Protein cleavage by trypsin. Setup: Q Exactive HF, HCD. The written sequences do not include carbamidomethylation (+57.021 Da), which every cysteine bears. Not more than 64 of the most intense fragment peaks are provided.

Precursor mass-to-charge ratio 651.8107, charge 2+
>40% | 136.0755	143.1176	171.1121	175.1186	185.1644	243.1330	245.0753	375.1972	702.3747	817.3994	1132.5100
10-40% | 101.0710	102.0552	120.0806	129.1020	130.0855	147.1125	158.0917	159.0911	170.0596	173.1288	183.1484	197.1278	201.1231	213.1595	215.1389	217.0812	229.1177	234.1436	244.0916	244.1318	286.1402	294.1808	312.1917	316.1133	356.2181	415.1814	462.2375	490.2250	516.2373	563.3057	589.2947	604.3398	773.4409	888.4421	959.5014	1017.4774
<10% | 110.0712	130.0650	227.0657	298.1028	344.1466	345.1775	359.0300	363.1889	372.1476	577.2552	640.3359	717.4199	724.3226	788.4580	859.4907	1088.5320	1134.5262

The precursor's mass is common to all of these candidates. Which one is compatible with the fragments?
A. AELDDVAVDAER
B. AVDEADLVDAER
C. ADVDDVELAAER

B, AVDEADLVDAER.

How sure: secure
Assignments: 102.06 is imm. E | 143.12 is a_2+ | 158.09 is y_1-NH3+ | 171.11 is b_2+ | 175.12 is y_1+ | 286.14 is b_3+ | 298.10 is int. DEA-H2O | 316.11 is int. DEA | 344.15 is int. VDE | 375.20 is y_3+ | 415.18 is b_4+ | 490.23 is y_4+ | 589.29 is y_5+ | 702.37 is y_6+ | 817.40 is y_7+ | 888.44 is y_8+ | 1017.48 is y_9+ | 1132.51 is y_10+
Probably co-isolated: LVEDAPITVESK (2+, m/z 650.85): 147.11 is y_1+ | 213.16 is b_2+ | 234.14 is y_2+ | 363.19 is y_3+ | 563.31 is y_5+ | 773.44 is y_7+ | 959.50 is y_9+